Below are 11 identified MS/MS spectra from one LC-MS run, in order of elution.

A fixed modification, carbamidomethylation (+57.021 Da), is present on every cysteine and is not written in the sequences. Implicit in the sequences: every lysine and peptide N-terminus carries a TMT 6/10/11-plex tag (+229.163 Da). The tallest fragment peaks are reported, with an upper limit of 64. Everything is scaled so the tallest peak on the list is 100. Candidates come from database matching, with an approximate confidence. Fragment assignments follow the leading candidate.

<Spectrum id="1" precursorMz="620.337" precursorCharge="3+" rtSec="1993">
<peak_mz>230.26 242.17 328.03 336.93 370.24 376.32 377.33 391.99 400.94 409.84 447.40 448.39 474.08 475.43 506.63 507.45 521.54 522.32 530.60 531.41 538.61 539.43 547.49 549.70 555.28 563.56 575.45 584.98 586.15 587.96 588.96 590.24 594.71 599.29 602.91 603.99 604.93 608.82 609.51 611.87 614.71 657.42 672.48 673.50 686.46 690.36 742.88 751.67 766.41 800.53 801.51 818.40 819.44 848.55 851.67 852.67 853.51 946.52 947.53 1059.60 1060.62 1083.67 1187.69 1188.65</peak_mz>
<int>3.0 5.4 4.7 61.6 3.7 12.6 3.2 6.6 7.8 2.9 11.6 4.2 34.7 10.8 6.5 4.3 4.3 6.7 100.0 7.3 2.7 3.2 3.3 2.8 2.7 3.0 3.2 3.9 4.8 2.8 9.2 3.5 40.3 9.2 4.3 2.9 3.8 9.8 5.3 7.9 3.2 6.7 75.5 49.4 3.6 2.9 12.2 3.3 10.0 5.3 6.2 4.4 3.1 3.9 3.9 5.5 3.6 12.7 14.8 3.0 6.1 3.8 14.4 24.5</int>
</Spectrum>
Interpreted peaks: 376.32 y1 +K; 447.40 y2 +A; 575.45 y3 +Q; 672.48 y4 +P; 336.93 y4(2+); 800.53 y5 +Q; 690.36 b4; 818.40 b5 +Q; 946.52 b6 +Q; 474.08 b6(2+); 1059.60 b7 +L; 530.60 b7(2+); 1187.69 b8 +Q; 594.71 b8(2+); 801.51 b5-NH3; 377.33 y1 13C; 448.39 y2 13C
Proposed peptide: DSEEQQLQPQAK
Chance of being right: 99%
Chemical formula: C73[13C]8H133N19[15N]2O28; Matched intensity: 56%; Taxon: Homo sapiens

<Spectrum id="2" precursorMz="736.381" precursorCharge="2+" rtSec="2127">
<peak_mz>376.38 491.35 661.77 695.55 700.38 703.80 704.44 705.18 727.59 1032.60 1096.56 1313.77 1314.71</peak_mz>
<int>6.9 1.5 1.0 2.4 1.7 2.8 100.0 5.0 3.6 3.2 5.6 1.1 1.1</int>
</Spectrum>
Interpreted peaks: 376.38 y1 +K; 491.35 y2 +D; 1096.56 b7; 704.44 y4-NH3; 727.59 p-H2O(2+)
Proposed peptide: TM[Oxidation]CLTEDK
Chance of being right: 90%
Chemical formula: C55[13C]8H108N12[15N]2O21S2; Matched intensity: 87%; Taxon: Homo sapiens

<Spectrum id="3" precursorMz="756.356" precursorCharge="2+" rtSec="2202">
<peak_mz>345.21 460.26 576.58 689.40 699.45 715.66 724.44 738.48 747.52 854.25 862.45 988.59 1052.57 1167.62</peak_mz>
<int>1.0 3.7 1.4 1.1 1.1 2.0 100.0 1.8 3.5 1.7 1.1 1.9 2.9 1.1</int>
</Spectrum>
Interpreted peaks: 1052.57 y8; 345.21 b1 +D; 460.26 b2 +D; 862.45 b5 +CEL; 747.52 p-H2O(2+)
Proposed peptide: DDCELM[Oxidation]LQSR
Chance of being right: 90%
Chemical formula: C57[13C]4H103N16[15N]O23S2; Matched intensity: 10%; Taxon: Homo sapiens

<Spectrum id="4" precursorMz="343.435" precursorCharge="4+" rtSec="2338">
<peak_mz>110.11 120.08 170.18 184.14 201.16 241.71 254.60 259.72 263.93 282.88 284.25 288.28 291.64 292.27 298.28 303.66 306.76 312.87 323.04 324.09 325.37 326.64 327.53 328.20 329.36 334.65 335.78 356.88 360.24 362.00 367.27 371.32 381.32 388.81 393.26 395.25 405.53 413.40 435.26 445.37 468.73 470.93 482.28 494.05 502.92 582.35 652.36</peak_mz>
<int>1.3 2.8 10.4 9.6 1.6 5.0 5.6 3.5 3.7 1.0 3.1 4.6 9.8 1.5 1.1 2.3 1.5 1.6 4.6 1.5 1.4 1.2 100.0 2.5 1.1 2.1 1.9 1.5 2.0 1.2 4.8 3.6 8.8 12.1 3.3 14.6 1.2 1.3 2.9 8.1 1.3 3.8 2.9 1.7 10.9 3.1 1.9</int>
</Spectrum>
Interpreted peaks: 288.28 y2 +LR; 435.26 y3 +M[Oxidation]; 582.35 y4 +F; 291.64 y4(2+); 360.24 y5(2+) +H; 388.81 y6(2+) +G; 445.37 y7(2+) +L; 502.92 y8(2+) +D; 367.27 b1 +H; 184.14 b1(2+); 482.28 b2 +D; 241.71 b2(2+); 395.25 b5(2+) +LGH; 120.08 Imm-F
Proposed peptide: HDLGHFM[Oxidation]LR
Chance of being right: 99%
Chemical formula: C58[13C]4H96N17[15N]O15S; Matched intensity: 34%; Taxon: Homo sapiens

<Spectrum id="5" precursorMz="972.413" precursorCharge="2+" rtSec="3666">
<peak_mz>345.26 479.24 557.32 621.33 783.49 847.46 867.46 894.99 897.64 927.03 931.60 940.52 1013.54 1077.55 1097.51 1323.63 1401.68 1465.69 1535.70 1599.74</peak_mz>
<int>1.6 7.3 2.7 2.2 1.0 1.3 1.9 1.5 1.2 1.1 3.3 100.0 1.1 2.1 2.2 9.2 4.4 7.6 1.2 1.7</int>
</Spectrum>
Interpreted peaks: 479.24 y4; 1097.51 y9; 1323.63 y11 +PE; 1599.74 y13 +M[Oxidation]E; 345.26 b1 +D; 621.33 b3 +M[Oxidation]E; 847.46 b5 +PE; 1077.55 b7 +MV; 1465.69 b10 +CID
Proposed peptide: DM[Oxidation]EPEMVCIDSCGR
Chance of being right: 90%
Chemical formula: C73[13C]4H127N20[15N]O29S4; Matched intensity: 23%; Taxon: Homo sapiens

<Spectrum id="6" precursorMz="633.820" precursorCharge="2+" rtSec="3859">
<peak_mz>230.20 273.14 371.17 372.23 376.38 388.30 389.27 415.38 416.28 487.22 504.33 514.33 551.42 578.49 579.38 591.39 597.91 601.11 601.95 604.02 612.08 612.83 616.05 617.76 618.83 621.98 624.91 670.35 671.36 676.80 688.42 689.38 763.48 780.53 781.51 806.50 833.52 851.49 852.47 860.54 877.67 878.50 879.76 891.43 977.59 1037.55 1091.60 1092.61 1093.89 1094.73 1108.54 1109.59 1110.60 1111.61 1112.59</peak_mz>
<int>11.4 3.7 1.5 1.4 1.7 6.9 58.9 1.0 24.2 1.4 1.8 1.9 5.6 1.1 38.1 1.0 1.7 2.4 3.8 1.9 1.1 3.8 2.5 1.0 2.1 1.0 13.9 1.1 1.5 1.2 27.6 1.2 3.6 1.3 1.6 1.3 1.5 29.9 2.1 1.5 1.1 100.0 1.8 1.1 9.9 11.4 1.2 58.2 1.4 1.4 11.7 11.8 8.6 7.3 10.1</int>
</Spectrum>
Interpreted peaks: 389.27 y3 +VDR; 688.42 y6 +PSD; 851.49 y7 +Y; 416.28 b1 +W; 579.38 b2 +Y; 763.48 b4 +PS; 878.50 b5 +D; 977.59 b6 +V; 1092.61 b7 +D; 273.14 y2-NH3; 388.30 a1; 551.42 a2; 624.91 p-H2O(2+); 689.38 y6 13C; 852.47 y7 13C
Proposed peptide: WYPSDVDR
Chance of being right: 99%
Chemical formula: C55[13C]4H84N13[15N]O17; Matched intensity: 75%; Taxon: Homo sapiens

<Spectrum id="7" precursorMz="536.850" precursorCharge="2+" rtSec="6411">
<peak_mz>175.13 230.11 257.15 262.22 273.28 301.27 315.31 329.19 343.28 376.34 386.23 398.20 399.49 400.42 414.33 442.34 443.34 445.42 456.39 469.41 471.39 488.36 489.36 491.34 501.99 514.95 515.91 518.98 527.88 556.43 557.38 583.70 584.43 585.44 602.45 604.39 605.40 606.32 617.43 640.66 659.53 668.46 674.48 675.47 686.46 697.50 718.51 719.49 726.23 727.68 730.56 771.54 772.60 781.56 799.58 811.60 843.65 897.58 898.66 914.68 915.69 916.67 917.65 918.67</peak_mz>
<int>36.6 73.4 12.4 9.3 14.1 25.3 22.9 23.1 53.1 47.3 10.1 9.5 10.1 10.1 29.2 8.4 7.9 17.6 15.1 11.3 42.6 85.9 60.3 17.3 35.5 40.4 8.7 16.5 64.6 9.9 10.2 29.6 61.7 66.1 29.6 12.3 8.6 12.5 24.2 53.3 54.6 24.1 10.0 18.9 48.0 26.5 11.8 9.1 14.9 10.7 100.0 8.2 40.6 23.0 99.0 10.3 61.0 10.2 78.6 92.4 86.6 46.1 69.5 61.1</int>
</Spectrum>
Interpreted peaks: 175.13 y1 +R; 488.36 y4 +TIV; 617.43 y5 +E; 730.56 y6 +I; 343.28 b1 +L; 456.39 b2 +I; 585.44 b3 +E; 686.46 b4 +T; 799.58 b5 +I; 898.66 b6 +V; 668.46 b4-H2O; 781.56 b5-H2O; 315.31 a1; 557.38 a3; 771.54 a5; 527.88 p-H2O(2+)
Proposed peptide: LIETIVR
Chance of being right: 99%
Chemical formula: C46[13C]4H90N11[15N]O13; Matched intensity: 35%; Taxon: Homo sapiens

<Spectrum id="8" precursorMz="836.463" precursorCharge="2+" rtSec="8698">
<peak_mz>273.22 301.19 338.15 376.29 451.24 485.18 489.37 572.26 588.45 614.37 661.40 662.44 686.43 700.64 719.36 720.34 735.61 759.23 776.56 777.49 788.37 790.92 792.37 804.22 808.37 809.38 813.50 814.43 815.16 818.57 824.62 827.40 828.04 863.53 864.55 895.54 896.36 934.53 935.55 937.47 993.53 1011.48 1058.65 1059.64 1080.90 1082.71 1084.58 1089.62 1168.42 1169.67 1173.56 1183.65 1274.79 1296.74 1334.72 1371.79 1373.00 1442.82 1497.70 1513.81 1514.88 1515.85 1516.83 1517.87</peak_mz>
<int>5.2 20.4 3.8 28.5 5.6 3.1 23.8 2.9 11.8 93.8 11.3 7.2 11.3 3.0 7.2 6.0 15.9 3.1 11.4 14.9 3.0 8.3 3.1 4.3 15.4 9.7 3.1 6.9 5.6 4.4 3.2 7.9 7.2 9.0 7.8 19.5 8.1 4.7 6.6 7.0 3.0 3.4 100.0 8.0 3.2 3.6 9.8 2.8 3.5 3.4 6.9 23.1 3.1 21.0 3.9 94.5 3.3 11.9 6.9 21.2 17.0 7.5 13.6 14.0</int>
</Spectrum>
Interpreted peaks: 376.29 y1 +K; 489.37 y2 +L; 588.45 y3 +V; 735.61 y4 +F; 895.54 y5 +C; 1058.65 y6 +Y; 1173.56 y7 +D; 1274.79 y8 +T; 1371.79 y9 +P; 686.43 y9(2+); 301.19 b1 +A; 614.37 b4 +PTD; 777.49 b5 +Y; 937.47 b6 +C; 1084.58 b7 +F; 1183.65 b8 +V; 1296.74 b9 +L; 273.22 a1; 896.36 y5 13C; 1059.64 y6 13C
Proposed peptide: APTDYCFVLK
Chance of being right: 99%
Chemical formula: C72[13C]8H124N14[15N]2O20S; Matched intensity: 64%; Taxon: Homo sapiens

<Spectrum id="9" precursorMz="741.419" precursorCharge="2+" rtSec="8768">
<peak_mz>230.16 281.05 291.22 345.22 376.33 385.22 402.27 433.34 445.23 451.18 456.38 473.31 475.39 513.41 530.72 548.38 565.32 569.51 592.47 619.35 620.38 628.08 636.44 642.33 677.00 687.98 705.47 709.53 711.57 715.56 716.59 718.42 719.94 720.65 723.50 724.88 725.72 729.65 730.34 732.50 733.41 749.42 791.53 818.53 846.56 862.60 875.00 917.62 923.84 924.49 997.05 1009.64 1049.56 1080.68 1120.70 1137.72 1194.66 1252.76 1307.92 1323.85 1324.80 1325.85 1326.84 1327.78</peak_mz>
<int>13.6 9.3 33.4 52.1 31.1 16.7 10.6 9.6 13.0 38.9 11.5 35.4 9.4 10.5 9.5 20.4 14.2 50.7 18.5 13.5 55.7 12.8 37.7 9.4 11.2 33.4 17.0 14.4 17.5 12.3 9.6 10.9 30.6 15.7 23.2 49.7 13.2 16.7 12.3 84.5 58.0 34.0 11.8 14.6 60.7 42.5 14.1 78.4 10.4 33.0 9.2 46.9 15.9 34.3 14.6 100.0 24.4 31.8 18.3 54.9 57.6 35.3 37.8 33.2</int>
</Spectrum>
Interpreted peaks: 402.27 y4; 565.32 y5 +Y; 636.44 y6 +A; 749.42 y7 +I; 862.60 y8 +I; 1009.64 y9 +F; 1137.72 y10 +Q; 569.51 y10(2+); 473.31 b2 +DQ; 620.38 b3 +F; 846.56 b5 +II; 917.62 b6 +A; 1080.68 b7 +Y; 1194.66 b9 +GG; 1307.92 b10 +L; 385.22 y4-NH3; 548.38 y5-NH3; 619.35 y6-NH3; 456.38 b2-NH3; 715.56 b4-H2O; 445.23 a2; 592.47 a3; 705.47 a4; 818.53 a5; 345.22 b1 or y3; 1120.70 b8-NH3 or y10-NH3; 732.50 p-H2O(2+)
Proposed peptide: DQFIIAYGGLR
Chance of being right: 99%
Chemical formula: C66[13C]4H109N16[15N]O18; Matched intensity: 52%

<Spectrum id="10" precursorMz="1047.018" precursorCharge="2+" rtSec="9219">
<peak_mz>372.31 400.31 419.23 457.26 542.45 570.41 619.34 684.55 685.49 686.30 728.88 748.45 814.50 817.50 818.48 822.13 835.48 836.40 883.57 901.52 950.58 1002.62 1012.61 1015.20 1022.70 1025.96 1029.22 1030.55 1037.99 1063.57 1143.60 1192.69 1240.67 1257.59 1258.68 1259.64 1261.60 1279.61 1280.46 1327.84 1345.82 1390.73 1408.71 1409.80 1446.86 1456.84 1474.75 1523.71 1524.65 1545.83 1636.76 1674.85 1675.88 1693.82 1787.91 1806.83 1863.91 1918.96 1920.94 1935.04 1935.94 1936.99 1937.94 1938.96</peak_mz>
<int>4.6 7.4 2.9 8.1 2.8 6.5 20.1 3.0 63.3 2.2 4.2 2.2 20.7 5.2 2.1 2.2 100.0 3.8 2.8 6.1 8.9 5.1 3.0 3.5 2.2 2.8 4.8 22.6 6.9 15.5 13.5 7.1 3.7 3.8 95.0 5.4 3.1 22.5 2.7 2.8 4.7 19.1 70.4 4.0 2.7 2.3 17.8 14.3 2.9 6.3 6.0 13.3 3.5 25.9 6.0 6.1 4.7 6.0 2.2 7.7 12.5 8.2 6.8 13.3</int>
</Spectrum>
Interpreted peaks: 419.23 y3 +LMR; 619.34 y5 +AE; 748.45 y6 +E; 835.48 y7 +S; 950.58 y8 +D; 1063.57 y9 +L; 1192.69 y10 +E; 1279.61 y11 +S; 1408.71 y12 +E; 1523.71 y13 +D; 1636.76 y14 +L; 1693.82 y15 +G; 1806.83 y16 +I; 400.31 b2 +GI; 457.26 b3 +G; 570.41 b4 +L; 685.49 b5 +D; 814.50 b6 +E; 901.52 b7 +S; 1030.55 b8 +E; 1143.60 b9 +L; 1258.68 b10 +D; 1345.82 b11 +S; 1474.75 b12 +E; 1545.83 b13 +A; 1674.85 b14 +E; 1787.91 b15 +L; 1918.96 b16 +M; 817.50 y7-H2O; 1261.60 y11-H2O; 1390.73 y12-H2O; 883.57 b7-H2O; 1012.61 b8-H2O; 1240.67 b10-H2O; 1327.84 b11-H2O; 1456.84 b12-H2O; 372.31 a2; 542.45 a4; 1002.62 a8; 1446.86 a12; 1037.99 p-H2O(2+); 686.30 b5 13C; 836.40 y7 13C; 1259.64 b10 13C; 1280.46 y11 13C; 1409.80 y12 13C; 1524.65 y13 13C
Proposed peptide: GIGLDESELDSEAELMR
Chance of being right: 99%
Chemical formula: C84[13C]4H146N21[15N]O34S; Matched intensity: 89%; Taxon: Homo sapiens

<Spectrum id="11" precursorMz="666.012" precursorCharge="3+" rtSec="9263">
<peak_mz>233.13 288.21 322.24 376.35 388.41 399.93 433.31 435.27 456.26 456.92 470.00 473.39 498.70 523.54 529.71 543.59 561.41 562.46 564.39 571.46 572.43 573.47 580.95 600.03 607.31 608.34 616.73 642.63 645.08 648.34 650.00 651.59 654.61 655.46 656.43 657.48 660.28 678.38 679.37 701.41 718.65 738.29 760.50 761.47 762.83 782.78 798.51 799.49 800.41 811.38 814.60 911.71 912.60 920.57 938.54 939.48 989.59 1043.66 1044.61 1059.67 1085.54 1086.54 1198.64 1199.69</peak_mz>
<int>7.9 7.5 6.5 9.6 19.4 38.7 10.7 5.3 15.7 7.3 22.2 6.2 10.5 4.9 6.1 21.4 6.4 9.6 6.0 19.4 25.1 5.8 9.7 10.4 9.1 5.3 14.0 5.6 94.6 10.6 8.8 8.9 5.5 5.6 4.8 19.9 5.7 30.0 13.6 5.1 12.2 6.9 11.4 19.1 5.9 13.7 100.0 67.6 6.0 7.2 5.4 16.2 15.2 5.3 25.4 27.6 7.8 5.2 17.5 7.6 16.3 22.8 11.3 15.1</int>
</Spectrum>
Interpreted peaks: 322.24 y2 +FR; 435.27 y3 +I; 572.43 y4 +H; 701.41 y5 +E; 798.51 y6 +P; 399.93 y6(2+); 456.26 y7(2+) +L; 607.31 b3 +TM[Oxidation]E; 678.38 b4 +A; 388.41 b5(2+) +P; 938.54 b6 +Y; 1085.54 b7 +F; 543.59 b7(2+); 1198.64 b8 +L; 600.03 b8(2+); 648.34 b9(2+) +P; 920.57 b6-H2O; 911.71 b13(2+) or y7; 573.47 y4 13C; 679.37 b4 13C
Proposed peptide: TM[Oxidation]EAPYFLPEHIFR
Chance of being right: 99%
Chemical formula: C91[13C]4H139N20[15N]O24S; Matched intensity: 40%; Taxon: Homo sapiens

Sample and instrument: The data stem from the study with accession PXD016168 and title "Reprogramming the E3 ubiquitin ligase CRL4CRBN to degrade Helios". The biological source of the sample is Homo sapiens. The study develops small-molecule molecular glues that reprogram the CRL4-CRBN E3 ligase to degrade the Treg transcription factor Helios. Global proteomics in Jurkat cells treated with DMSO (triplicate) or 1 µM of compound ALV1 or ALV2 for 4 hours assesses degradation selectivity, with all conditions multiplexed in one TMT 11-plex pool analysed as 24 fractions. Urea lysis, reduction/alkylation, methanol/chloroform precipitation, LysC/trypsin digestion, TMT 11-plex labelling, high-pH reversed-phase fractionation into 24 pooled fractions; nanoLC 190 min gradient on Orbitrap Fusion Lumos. The protein sample was treated with trypsin for digestion. Mass spectrometer: Orbitrap Fusion Lumos. Fragmentation method: CID. MS2 resolution: low (0.5 m/z tolerance).